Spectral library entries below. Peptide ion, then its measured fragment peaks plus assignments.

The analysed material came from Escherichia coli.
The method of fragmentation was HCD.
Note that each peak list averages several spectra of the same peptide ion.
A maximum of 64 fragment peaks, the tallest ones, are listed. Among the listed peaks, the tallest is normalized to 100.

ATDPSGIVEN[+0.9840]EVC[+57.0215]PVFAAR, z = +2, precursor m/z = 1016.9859
143.117 4
147.113 10
155.081 3 b2-H2O
169.133 3
171.113 4
175.119 33 y1
185.091 4
197.128 4
201.123 4
209.103 18
218.149 4
226.117 3
228.133 6
242.113 7 int PSG
242.149 6
246.154 9 y2
247.130 13
258.098 40
275.125 100
311.170 3
317.191 10 y3
327.202 14
328.151 35
346.161 15
355.196 13 int PSGI
365.217 3
389.182 8
464.264 10 y4
487.192 8
509.224 6
586.262 6
624.248 17
642.308 21 b7
660.383 20 y6
723.324 16
741.364 9 b8
785.355 4
792.438 32
793.430 11
820.419 22 y7
821.409 18 y7 iso1
873.430 26 y16^2+
919.476 14 y8
920.477 15 y8 iso1
940.458 9
948.966 42
999.484 9
999.974 18
1007.990 15 prec-H2O^2+
1008.488 33 prec-NH3^2+
1049.514 13
1163.565 24 y10
1167.615 11
1291.608 21
1292.611 41 y11
1311.669 36
1390.684 26
1391.682 54 y12
1410.733 29
1525.766 19
1549.761 7
1561.775 12 y14
1688.829 34
1759.864 70
Probability: 99%

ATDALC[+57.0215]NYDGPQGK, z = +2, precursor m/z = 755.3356
110.060 4
127.087 7
129.102 16 y1-H2O
130.086 6 y1-NH3
133.043 10 imm C(cam)
136.076 8 imm Y
145.097 25 a2
147.113 9 y1
155.081 30 b2-H2O
157.134 8 int AL-CO
159.077 7 int DA-CO
173.092 28 b2
175.119 12
185.128 7 int AL
186.124 6 y2-H2O
187.071 13 int DA
198.124 4 int PQ-CO
199.071 5 int TD-H2O
204.134 44 y2
217.082 14 int TD
226.118 11 int PQ
241.155 4
270.108 60 b3-H2O
272.087 10
274.122 6 int LC[+57.0215]
275.081 9 int C[+57.0215]N
288.119 100 b3
298.103 4
300.155 10 int DAL
315.166 8 y3-NH3
331.161 20 a4
332.193 4 y3
340.162 4 int GPQG
341.145 9 b4-H2O
355.198 4
356.182 5
359.156 64 b4
371.193 4
383.193 5
394.209 5
401.203 7 int TDAL
411.235 3 y4-H2O
426.235 7
427.219 7
429.246 31 y4
438.145 4 int C[+57.0215]NY
444.245 13 a5
454.229 8 b5-H2O
468.257 5
469.241 5 y5-NH3
472.240 12 b5
486.267 92 y5
553.171 5 int C[+57.0215]NYD
583.284 4 y6-H2O
601.294 38 y6
764.357 27 y7
861.375 6 y8-NH3
878.400 39 y8
1020.422 5 y9-H2O
1021.406 16 y9-NH3
1038.430 79 y9
1151.514 30 y10
1222.552 10 y11
1337.578 11 y12
Probability: 99%